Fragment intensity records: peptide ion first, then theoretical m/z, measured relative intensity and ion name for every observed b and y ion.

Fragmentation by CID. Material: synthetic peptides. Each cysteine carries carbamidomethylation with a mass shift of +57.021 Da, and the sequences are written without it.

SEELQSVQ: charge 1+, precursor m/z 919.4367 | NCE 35
```text
346.124 : 70 <b3>
459.209 : 110 <b4>
461.235 : 110 <y4>
574.320 : 50 <y5>
587.267 : 200 <b5>
674.299 : 190 <b6>
703.362 : 80 <y6>
773.368 : 999 <b7>
832.405 : 10 <y7>
```

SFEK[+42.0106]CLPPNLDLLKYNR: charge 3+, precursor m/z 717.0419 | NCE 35
```text
235.108 : 20 <b2>
364.150 : 20 <b3>
403.748 : 10 <y6^2>
452.225 : 20 <y3>
534.256 : 100 <b4>
574.825 : 10 <y9^2>
580.320 : 20 <y4>
623.351 : 60 <y10^2>
671.878 : 899 <y11^2>
672.319 : 999 <b11^2>
693.404 : 20 <y5>
694.286 : 90 <b5>
728.861 : 290 <b12^2>
806.488 : 10 <y6>
807.371 : 180 <b6>
808.435 : 729 <y13^2>
893.488 : 230 <y14^2>
904.423 : 10 <b7>
958.009 : 160 <y15^2>
1245.695 : 20 <y10>
1343.630 : 10 <b11>
```

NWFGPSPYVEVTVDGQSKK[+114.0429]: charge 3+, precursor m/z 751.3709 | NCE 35
```text
238.645 : 20 <y3^2>
261.156 : 30 <y1>
301.130 : 200 <b2>
438.233 : 10 <y7^2>
448.198 : 200 <b3>
476.283 : 30 <y3>
488.757 : 40 <y8^2>
505.219 : 80 <b4>
538.291 : 20 <y9^2>
602.272 : 20 <b5>
602.812 : 20 <y10^2>
604.341 : 40 <y4>
652.346 : 30 <y11^2>
661.363 : 70 <y5>
689.304 : 40 <b6>
733.878 : 130 <y12^2>
776.390 : 50 <y6>
782.404 : 40 <y13^2>
786.357 : 20 <b7>
825.920 : 20 <y14^2>
874.447 : 250 <y15^2>
875.458 : 490 <y7>
902.957 : 529 <y16^2>
949.420 : 20 <b8>
976.506 : 999 <y8>
996.479 : 50 <b18^2>
1048.489 : 20 <b9>
1075.574 : 100 <y9>
1204.617 : 10 <y10>
```

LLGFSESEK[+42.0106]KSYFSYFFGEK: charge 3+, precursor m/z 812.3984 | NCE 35
```text
284.197 : 20 <b3>
333.177 : 20 <y3>
431.265 : 10 <b4>
480.245 : 40 <y4>
512.742 : 40 <y8^2>
518.297 : 10 <b5>
581.311 : 40 <b10^2>
594.274 : 30 <y9^2>
624.827 : 60 <b11^2>
627.314 : 100 <y5>
637.790 : 10 <y10^2>
647.340 : 30 <b6>
706.359 : 90 <b12^2>
734.372 : 10 <b7>
779.893 : 150 <b13^2>
786.890 : 20 <y12^2>
790.377 : 150 <y6>
823.409 : 20 <b14^2>
851.412 : 20 <y13^2>
863.415 : 30 <b8>
877.409 : 260 <y7>
894.928 : 70 <y14^2>
904.941 : 30 <b15^2>
959.449 : 50 <y15^2>
978.475 : 50 <b16^2>
1002.965 : 260 <y16^2>
1024.477 : 430 <y8>
1052.009 : 10 <b17^2>
1076.499 : 70 <y17^2>
1080.520 : 20 <b18^2>
1105.010 : 999 <y18^2>
1145.041 : 60 <b19^2>
1161.615 : 80 <b10>
1187.541 : 90 <y9>
1248.647 : 30 <b11>
1274.573 : 40 <y10>
1411.710 : 20 <b12>
```

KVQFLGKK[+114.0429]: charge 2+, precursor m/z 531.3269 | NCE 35
```text
228.171 : 160 <b2>
261.156 : 589 <y1>
280.182 : 20 <y4^2>
308.694 : 10 <b5^2>
353.716 : 70 <y5^2>
356.229 : 190 <b3>
389.251 : 290 <y2>
401.253 : 130 <b7^2>
417.745 : 430 <y6^2>
446.272 : 999 <y3>
467.279 : 140 <y7^2>
503.298 : 480 <b4>
559.356 : 430 <y4>
616.382 : 430 <b5>
673.403 : 160 <b6>
706.425 : 859 <y5>
801.498 : 679 <b7>
834.483 : 579 <y6>
933.552 : 769 <y7>
```

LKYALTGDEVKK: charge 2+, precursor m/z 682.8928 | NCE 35
```text
242.186 : 130 <b2>
275.208 : 60 <y2>
338.187 : 10 <y6^2>
374.276 : 60 <y3>
388.711 : 30 <y7^2>
405.250 : 150 <b3>
445.253 : 30 <y8^2>
476.287 : 160 <b4>
480.772 : 20 <y9^2>
503.319 : 170 <y4>
545.793 : 20 <b10^2>
562.303 : 180 <y10^2>
589.371 : 260 <b5>
609.840 : 90 <b11^2>
618.346 : 200 <y5>
626.351 : 280 <y11^2>
675.367 : 160 <y6>
690.419 : 70 <b6>
747.440 : 40 <b7>
776.415 : 569 <y7>
862.467 : 180 <b8>
889.499 : 400 <y8>
960.536 : 470 <y9>
991.509 : 100 <b9>
1090.578 : 230 <b10>
1123.599 : 999 <y10>
1218.673 : 170 <b11>
```

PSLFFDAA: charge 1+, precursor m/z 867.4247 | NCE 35
```text
298.176 : 110 <b3>
423.187 : 30 <y4>
445.245 : 250 <b4>
570.256 : 100 <y5>
592.313 : 370 <b5>
683.340 : 60 <y6>
707.340 : 909 <b6>
778.377 : 999 <b7>
```

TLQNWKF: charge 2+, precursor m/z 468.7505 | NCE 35
```text
166.086 : 260 <y1>
215.139 : 330 <b2>
294.181 : 120 <y2>
297.655 : 10 <y4^2>
343.198 : 50 <b3>
361.685 : 180 <y5^2>
386.211 : 160 <b6^2>
418.227 : 60 <y6^2>
457.241 : 50 <b4>
480.261 : 60 <y3>
594.303 : 270 <y4>
643.320 : 230 <b5>
722.362 : 999 <y5>
771.415 : 300 <b6>
835.446 : 20 <y6>
```

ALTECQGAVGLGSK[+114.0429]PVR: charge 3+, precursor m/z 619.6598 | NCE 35
```text
185.128 : 28 <b2>
286.176 : 42 <b3>
307.193 : 28 <y4^2>
350.709 : 55 <y5^2>
371.240 : 291 <y3>
379.219 : 139 <y6^2>
415.219 : 28 <b4>
435.761 : 55 <y7^2>
464.272 : 291 <y8^2>
513.806 : 111 <y9^2>
549.325 : 28 <y10^2>
575.249 : 69 <b5>
577.836 : 166 <y11^2>
613.378 : 42 <y4>
641.865 : 111 <y12^2>
700.410 : 111 <y5>
703.308 : 28 <b6>
721.880 : 402 <y13^2>
743.870 : 42 <b14^2>
757.432 : 347 <y6>
760.329 : 14 <b7>
786.402 : 430 <y14^2>
831.367 : 28 <b8>
836.925 : 999 <y15^2>
841.930 : 14 <b16^2>
870.516 : 28 <y7>
927.537 : 97 <y8>
930.435 : 42 <b9>
987.456 : 55 <b10>
1026.605 : 14 <y9>
1100.541 : 14 <b11>
```

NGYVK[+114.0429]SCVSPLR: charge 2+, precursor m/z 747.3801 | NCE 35
```text
288.203 : 30 <y2>
335.135 : 500 <b3>
382.190 : 40 <b6^2>
385.256 : 480 <y3>
409.713 : 80 <y7^2>
434.203 : 170 <b4>
462.206 : 20 <b7^2>
472.288 : 889 <y4>
530.782 : 180 <y8^2>
555.256 : 30 <b9^2>
571.356 : 260 <y5>
580.316 : 400 <y9^2>
603.782 : 50 <b10^2>
660.324 : 90 <b11^2>
661.848 : 480 <y10^2>
676.341 : 430 <b5>
690.359 : 879 <y11^2>
731.387 : 350 <y6>
763.373 : 70 <b6>
818.419 : 999 <y7>
923.404 : 50 <b7>
1022.472 : 410 <b8>
1060.557 : 619 <y8>
1109.504 : 250 <b9>
1159.625 : 390 <y9>
1206.557 : 10 <b10>
1319.641 : 120 <b11>
1322.688 : 20 <y10>
```

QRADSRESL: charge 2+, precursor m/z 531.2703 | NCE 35
```text
219.134 : 37 <y2>
285.167 : 55 <b2>
357.686 : 55 <b6^2>
422.207 : 130 <b7^2>
465.723 : 407 <b8^2>
467.241 : 92 <y8^2>
471.231 : 943 <b4>
504.278 : 92 <y4>
591.310 : 999 <y5>
706.337 : 19 <y6>
777.374 : 92 <y7>
```

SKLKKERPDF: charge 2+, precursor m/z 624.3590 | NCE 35
```text
216.134 : 50 <b2>
281.113 : 10 <y2>
329.218 : 180 <b3>
378.166 : 40 <y3>
396.206 : 20 <y6^2>
435.780 : 40 <b7^2>
457.313 : 120 <b4>
460.253 : 40 <y7^2>
484.306 : 30 <b8^2>
516.795 : 230 <y8^2>
534.267 : 150 <y4>
541.819 : 999 <b9^2>
580.843 : 80 <y9^2>
585.408 : 130 <b5>
663.310 : 300 <y5>
714.451 : 50 <b6>
791.405 : 549 <y6>
870.552 : 100 <b7>
919.500 : 230 <y7>
1032.584 : 250 <y8>
```

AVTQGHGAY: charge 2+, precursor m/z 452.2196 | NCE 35
```text
171.113 : 240 <b2>
182.081 : 290 <y1>
253.118 : 10 <y2>
272.160 : 80 <b3>
310.140 : 20 <y3>
361.683 : 70 <b8^2>
367.167 : 969 <y7^2>
400.219 : 50 <b4>
416.701 : 50 <y8^2>
447.199 : 10 <y4>
504.220 : 190 <y5>
594.299 : 40 <b6>
632.279 : 120 <y6>
651.321 : 20 <b7>
722.358 : 519 <b8>
733.326 : 999 <y7>
```